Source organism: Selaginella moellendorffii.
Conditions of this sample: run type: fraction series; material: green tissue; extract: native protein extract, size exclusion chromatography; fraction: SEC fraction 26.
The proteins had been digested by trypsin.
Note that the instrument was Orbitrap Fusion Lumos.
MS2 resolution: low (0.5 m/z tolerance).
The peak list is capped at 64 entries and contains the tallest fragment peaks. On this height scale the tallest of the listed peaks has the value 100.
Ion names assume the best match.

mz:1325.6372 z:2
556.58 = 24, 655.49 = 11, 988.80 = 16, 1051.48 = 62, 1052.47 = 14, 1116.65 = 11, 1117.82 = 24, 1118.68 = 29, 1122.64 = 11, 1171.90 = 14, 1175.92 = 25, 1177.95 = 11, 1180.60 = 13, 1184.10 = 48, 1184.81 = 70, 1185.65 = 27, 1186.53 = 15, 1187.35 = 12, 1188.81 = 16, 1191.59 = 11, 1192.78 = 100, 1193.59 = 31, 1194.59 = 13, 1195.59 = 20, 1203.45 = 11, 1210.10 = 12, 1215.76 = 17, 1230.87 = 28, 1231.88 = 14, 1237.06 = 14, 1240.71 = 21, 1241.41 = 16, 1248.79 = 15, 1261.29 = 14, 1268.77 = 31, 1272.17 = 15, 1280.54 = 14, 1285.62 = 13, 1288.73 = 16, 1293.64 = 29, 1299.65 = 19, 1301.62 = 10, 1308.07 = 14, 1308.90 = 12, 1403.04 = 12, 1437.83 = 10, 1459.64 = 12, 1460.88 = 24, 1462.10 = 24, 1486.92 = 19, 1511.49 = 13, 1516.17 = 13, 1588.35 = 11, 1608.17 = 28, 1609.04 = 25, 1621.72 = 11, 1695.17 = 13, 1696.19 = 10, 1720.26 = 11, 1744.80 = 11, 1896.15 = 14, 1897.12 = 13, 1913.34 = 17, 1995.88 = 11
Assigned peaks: {"y_19++": 1184.10, "y_13+": 1608.17, "y_10+": 1230.87, "y_13+ isotope": 1609.04, "y_4+": 556.58, "y_12+": 1460.88, "y_9+": 1117.82, "y_15+": 1913.34, "y_8+": 988.80, "y_10+ isotope": 1231.88, "y_15-NH3+": 1896.15, "y_14+": 1695.17, "y_15-NH3+ isotope": 1897.12, "b_12-H2O+": 1403.04, "y_5+": 655.49, "y_14+ isotope": 1696.19}
Call: IGLPDLEW(+31.99)SFETIEDAFVFFDK - 85%
Molecular formula: C126H176N24O39
Precursor error: +2.7 ppm
Intensity explained: 25%
Bond coverage: 10 of 21
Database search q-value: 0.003
Order not shown by the fragments: I1-L3, P4-E7, E11-T12, D15-F17, F19-K22